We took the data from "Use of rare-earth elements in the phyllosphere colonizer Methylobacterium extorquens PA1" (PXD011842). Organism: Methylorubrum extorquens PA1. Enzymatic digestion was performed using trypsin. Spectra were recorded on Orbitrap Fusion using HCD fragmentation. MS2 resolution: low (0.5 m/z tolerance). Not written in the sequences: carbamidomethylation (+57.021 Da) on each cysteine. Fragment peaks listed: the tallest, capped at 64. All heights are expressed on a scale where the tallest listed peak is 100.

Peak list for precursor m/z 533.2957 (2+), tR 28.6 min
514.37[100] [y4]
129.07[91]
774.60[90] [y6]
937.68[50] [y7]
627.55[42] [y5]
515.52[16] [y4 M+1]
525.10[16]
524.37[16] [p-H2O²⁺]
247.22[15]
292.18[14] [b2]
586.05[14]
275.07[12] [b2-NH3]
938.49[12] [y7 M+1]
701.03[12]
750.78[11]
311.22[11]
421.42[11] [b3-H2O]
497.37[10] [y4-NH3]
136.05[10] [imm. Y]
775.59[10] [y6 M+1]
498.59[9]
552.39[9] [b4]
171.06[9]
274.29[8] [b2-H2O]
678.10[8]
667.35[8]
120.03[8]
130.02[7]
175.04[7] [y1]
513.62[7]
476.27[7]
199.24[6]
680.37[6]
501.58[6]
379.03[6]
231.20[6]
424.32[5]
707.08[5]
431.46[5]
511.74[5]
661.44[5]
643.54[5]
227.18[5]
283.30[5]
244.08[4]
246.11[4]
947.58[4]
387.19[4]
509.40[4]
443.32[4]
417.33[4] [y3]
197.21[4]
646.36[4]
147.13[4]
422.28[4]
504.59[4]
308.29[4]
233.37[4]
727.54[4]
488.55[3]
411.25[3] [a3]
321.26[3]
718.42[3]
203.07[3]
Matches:
- KYFLPNQR (firm)
Precursor mass error: +0.1 ppm | Explained intensity: 54% | Cleavages seen: 6 of 7 | Protein's organism: Methylorubrum extorquens